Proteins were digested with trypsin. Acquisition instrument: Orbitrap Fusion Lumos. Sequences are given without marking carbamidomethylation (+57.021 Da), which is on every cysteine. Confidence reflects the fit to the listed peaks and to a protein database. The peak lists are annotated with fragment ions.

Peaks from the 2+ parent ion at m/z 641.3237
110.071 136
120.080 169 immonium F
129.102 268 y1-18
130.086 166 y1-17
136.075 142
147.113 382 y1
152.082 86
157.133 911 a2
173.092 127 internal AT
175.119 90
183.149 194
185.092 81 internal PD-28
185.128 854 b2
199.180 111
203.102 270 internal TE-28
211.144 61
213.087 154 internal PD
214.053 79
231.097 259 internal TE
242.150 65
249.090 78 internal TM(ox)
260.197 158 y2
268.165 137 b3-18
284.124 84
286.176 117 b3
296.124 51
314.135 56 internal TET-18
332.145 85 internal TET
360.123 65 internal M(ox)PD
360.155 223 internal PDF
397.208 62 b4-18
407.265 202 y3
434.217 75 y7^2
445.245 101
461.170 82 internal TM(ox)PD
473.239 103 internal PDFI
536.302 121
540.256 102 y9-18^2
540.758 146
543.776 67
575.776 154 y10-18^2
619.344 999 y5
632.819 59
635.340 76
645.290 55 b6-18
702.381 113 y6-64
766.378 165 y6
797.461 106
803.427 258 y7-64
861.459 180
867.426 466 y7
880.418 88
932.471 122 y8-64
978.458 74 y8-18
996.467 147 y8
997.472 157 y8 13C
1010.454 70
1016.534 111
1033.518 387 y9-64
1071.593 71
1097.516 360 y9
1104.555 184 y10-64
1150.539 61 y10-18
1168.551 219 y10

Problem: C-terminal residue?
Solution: Lysine, written K.

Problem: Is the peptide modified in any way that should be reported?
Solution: Yes, modified as follows: oxidation on M6.

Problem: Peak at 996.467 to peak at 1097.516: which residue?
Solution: The interval measures 101.049 and matches threonine (T), residue mass 101.048.

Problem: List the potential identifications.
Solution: {"IATETM(ox)PDFIK": "99%"}

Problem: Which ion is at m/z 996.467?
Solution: It is y8 at m/z 996.467: the last 8 residues (ETMPDFIK), charge 1+.

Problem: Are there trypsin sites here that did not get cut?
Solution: The peptide contains none.